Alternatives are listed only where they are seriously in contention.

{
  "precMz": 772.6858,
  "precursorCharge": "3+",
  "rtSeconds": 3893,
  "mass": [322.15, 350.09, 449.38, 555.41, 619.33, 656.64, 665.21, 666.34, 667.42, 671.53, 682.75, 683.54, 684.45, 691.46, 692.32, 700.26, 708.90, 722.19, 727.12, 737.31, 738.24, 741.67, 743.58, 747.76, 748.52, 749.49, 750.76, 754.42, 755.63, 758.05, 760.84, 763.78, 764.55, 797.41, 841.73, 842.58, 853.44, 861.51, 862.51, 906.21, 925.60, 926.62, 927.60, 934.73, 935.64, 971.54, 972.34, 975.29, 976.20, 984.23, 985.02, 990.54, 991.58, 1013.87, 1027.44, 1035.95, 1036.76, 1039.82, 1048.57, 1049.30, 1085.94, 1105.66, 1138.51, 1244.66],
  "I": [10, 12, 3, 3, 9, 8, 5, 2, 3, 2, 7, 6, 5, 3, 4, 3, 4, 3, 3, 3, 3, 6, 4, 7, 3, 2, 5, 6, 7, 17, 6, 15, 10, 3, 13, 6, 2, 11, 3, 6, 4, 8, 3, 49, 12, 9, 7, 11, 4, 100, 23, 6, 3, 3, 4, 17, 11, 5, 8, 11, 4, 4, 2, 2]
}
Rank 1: [+57.0215]-YEVGEGMEKREENFADEVK
Probability: 85%
Also possible: none of these (confidence 15%)
Modified residues: carbamidomethylation on the N-terminus; Monoisotopic mass: 2315.0376 Da; Matched intensity: 44%; Bonds covered: 7 of 18; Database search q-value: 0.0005; Protein: Elongation factor Ts (tsf, A6QGF7); Protein's organism: Staphylococcus aureus; Precursor neutral mass: 2315.036 Da; Order not fixed by the main ion series: G4-E5, M7-D16, V18-K19
Peak identities: {"322.15": "a(2)+", "350.09": "b(2)+", "449.38": "b(3)+", "692.32": "b(6)+", "841.73": "y(14)++", "934.73": "y(16)++", "971.54": "b(16)++", "975.29": "y(17)-H2O++ or y(17)-NH3++", "984.23": "y(17)++", "1035.95": "b(17)++", "1048.57": "y(18)++"}

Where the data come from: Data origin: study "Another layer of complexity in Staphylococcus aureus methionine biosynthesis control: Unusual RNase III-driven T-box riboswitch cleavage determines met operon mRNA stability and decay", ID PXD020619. This sample is of Staphylococcus aureus subsp. aureus str. Newman origin. The study examines how a T-box riboswitch and RNase III/RNase J-mediated RNA decay control the methionine biosynthesis operon metICFE-mdh in Staphylococcus aureus. For proteomics, bacteria grown in chemically defined medium without methionine were given methionine and sampled over time, both for label-free protein quantification and for protein half-life determination by a SILAC-style heavy/light arginine and lysine medium switch. Recorded for this sample: strain: Newman; material: cells; medium: chemically defined medium without methionine; treatment: methionine addition after methionine deprivation; dose: 10 mM methionine; time: 60 min after methionine addition; method: Orbitrap Elite, label-free. Protease used: trypsin. Acquired with CID fragmentation. The fragment scans are low resolution (about ±0.5 m/z).